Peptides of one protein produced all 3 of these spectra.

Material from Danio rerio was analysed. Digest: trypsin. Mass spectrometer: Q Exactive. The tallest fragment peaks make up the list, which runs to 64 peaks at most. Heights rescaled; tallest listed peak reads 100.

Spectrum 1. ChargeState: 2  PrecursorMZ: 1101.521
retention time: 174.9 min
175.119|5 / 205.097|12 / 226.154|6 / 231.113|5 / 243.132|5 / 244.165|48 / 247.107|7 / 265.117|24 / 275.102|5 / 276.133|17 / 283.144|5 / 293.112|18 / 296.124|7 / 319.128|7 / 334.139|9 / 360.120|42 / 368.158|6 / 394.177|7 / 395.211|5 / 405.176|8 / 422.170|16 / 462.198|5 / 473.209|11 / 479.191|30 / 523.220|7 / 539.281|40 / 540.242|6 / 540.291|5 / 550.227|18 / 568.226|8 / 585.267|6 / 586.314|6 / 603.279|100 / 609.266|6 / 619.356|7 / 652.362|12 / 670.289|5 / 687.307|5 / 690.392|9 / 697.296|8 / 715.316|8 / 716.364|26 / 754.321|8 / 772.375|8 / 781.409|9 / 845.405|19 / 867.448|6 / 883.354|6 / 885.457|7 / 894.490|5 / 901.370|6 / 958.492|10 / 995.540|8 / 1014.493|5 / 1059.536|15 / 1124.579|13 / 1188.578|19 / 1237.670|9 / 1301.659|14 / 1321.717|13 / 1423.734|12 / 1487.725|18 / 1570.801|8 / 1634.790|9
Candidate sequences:
- EYFGAFGEIETIELPM[+15.9949]DPK - 99%
Marked peaks: 205.097 = internal-FG, 226.154 = y2-H2O, 243.132 = internal-EI, 244.165 = y2, 265.117 = a2, 275.102 = b2-H2O, 276.133 = internal-FGA, 293.112 = b2, 334.139 = internal-FGE, 360.120 = internal-PM[+15.9949]D, 368.158 = internal-YFG, 405.176 = internal-AFGE, 422.170 = b3-H2O, 473.209 = internal-LPM[+15.9949]D, 479.191 = b4-H2O, 539.281 = y5-CH4SO, 550.227 = b5-H2O, 585.267 = y5-H2O, 603.279 = y5, 652.362 = y6-CH4SO, 697.296 = b6-H2O, 716.364 = y6, 754.321 = b7-H2O, 781.409 = y7-CH4SO, 845.405 = y7, 883.354 = b8-H2O, 894.490 = y8-CH4SO, 901.370 = b8, 958.492 = y8, 995.540 = y9-CH4SO, 1059.536 = y9, 1124.579 = y10-CH4SO, 1188.578 = y10, 1237.670 = y11-CH4SO, 1301.659 = y11, 1423.734 = y13-CH4SO, 1487.725 = y13, 1570.801 = y14-CH4SO, 1634.790 = y14

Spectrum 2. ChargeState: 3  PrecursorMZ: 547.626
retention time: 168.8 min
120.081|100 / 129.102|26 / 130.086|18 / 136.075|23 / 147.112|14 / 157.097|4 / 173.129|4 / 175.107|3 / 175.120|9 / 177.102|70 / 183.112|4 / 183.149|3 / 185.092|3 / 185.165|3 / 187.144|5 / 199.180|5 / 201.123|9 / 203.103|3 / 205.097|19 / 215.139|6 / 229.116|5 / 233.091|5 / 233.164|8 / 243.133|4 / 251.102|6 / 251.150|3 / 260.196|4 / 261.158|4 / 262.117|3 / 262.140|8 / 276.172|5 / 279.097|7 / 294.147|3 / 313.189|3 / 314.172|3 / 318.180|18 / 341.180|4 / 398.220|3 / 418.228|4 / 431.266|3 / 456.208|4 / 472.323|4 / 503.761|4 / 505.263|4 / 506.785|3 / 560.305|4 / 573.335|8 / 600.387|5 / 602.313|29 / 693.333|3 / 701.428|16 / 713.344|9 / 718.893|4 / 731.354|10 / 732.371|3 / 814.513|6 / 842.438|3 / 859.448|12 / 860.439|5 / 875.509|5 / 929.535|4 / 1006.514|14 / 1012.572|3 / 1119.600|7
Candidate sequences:
- GFGFILFKEPSGVDK - 99%
Marked peaks: 120.081 = imm(F), 129.102 = y1-H2O, 130.086 = y1-NH3, 147.112 = y1, 157.097 = internal-GV, 177.102 = a2, 185.092 = internal-PS, 205.097 = b2, 233.164 = internal-FI-CO, 261.158 = internal-FI, 262.117 = b3, 262.140 = y2, 276.172 = internal-FK, 318.180 = internal-GFI, 341.180 = internal-PSGV, 418.228 = y4, 431.266 = internal-GFIL, 456.208 = internal-PSGVD, 503.761 = y9++, 505.263 = y5, 560.305 = y10++, 602.313 = y6, 713.344 = y7-H2O, 718.893 = y13++, 731.354 = y7, 859.448 = y8, 1006.514 = y9, 1119.600 = y10

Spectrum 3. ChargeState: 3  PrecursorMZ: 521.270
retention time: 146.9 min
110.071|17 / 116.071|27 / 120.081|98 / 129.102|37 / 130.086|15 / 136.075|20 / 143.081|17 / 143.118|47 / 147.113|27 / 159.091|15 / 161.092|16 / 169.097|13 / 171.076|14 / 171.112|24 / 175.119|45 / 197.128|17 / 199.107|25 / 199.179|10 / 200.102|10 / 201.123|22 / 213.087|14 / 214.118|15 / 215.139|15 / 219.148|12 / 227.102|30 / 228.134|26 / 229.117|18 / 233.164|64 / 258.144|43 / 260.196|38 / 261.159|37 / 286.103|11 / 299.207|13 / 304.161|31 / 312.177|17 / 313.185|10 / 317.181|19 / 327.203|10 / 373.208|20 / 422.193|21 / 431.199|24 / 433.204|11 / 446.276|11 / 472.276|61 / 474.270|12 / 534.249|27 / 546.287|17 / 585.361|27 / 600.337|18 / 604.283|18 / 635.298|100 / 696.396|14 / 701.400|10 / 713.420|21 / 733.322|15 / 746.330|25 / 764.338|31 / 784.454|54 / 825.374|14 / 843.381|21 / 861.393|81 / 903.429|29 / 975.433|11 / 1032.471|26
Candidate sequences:
- IFVGGLNPETTEER - 90%
Marked peaks: 120.081 = imm(F), 175.119 = y1, 214.118 = internal-VGG, 228.134 = internal-GGL, 233.164 = a2, 261.159 = b2, 304.161 = y2, 327.203 = internal-VGGL, 422.193 = y7-H2O++, 431.199 = y7++, 433.204 = y3, 446.276 = a5, 474.270 = b5, 534.249 = y4, 635.298 = y5, 701.400 = b7, 746.330 = y6-H2O, 764.338 = y6, 843.381 = y7-H2O, 861.393 = y7, 975.433 = y8
Another precursor seems to contribute: SGLAQLPDLK (2+, m/z 521.30): 147.113 = y1, 258.144 = b3, 260.196 = y2, 472.276 = y4, 585.361 = y5, 713.420 = y6, 784.454 = y7

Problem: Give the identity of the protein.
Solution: Heterogeneous nuclear ribonucleoprotein A/B (hnrnpaba, Q6NYU8).

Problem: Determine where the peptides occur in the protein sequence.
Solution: GFGFILFKEPSGVDK (111-125), IFVGGLNPETTEER (155-168), EYFGAFGEIETIELPMDPK (171-189).

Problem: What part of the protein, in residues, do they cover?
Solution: The peptides cover 48 of the 340 residues, i.e. 14%.